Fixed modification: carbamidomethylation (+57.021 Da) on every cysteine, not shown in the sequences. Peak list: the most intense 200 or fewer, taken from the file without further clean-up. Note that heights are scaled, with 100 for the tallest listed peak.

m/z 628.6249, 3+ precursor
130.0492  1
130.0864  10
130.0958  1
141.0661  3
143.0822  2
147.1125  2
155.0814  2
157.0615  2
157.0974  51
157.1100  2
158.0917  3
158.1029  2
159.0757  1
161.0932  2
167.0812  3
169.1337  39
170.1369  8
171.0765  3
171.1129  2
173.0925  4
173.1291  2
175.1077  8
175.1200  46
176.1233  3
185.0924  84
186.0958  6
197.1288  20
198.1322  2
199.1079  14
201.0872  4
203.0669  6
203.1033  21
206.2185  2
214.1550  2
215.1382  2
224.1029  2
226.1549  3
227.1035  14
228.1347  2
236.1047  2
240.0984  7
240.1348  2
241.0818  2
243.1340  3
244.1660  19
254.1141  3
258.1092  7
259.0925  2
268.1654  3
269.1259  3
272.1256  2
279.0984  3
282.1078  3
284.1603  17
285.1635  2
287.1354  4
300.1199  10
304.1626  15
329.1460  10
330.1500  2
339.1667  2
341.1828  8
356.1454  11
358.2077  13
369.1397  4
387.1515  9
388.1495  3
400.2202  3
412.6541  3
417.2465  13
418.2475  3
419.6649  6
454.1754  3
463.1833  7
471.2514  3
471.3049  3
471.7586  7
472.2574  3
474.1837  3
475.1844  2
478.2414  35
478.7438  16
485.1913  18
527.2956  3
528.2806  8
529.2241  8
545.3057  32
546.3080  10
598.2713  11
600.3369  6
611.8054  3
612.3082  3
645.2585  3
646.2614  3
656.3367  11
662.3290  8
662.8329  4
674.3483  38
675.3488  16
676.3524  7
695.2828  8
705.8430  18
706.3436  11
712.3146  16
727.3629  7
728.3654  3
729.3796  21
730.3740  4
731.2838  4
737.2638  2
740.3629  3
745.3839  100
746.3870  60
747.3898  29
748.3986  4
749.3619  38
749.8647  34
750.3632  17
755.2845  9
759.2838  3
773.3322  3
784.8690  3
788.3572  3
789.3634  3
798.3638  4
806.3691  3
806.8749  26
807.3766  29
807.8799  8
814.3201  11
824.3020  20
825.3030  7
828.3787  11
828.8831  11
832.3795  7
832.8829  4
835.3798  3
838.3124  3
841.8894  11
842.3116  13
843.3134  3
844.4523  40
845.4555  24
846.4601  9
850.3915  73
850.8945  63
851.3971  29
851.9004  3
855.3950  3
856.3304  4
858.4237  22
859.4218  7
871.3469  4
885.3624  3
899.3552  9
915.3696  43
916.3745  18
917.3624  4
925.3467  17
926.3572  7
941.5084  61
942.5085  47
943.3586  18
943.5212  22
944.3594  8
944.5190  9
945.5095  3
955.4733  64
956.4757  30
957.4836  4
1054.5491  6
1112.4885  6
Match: not identified

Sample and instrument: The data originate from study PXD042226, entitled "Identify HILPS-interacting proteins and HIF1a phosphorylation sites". The material is from Homo sapiens. Experimental condition: material: in vitro kinase reaction (recombinant GST-HIF1a); treatment: kinase: PLK1 T210D (active). The protein sample was treated with trypsin for digestion. The instrument was Q Exactive, and the fragmentation method was HCD.